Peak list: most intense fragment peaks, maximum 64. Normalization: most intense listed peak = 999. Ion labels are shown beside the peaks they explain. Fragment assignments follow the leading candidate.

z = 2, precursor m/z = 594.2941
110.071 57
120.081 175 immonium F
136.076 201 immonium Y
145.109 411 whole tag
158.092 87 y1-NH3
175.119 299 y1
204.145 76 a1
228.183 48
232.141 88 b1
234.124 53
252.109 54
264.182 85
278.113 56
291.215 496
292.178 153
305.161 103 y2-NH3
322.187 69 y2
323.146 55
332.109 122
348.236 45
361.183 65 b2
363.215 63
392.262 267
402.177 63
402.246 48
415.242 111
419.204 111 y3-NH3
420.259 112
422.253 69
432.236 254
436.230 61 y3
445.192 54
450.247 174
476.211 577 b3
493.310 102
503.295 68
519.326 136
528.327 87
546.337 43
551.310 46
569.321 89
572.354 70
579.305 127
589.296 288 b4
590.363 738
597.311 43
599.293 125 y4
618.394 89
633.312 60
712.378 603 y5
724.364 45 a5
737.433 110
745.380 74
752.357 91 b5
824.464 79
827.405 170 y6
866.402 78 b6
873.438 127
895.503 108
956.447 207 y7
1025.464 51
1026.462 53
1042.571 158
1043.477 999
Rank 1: [iTRAQ4plex]-SEDLYNFR
Confidence: very strong
Modifications: an iTRAQ 4-plex tag on the N-terminus; Chemical formula: C50[13C]3H78N13[15N]O17; Error: -0.3 ppm; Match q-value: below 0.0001; Source protein: Cystatin-11 (Cst11, Q9D269); Species: Mus musculus; Residues the ladder does not order: none

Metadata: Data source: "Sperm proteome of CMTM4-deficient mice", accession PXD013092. The sample is from Mus musculus. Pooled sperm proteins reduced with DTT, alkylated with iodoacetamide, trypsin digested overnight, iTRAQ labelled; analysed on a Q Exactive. Recorded for this sample: material: sperm; itraq mix: Cmtm4 knockout and wild type. Enzymatic digestion was performed using trypsin. MS instrument: Q Exactive.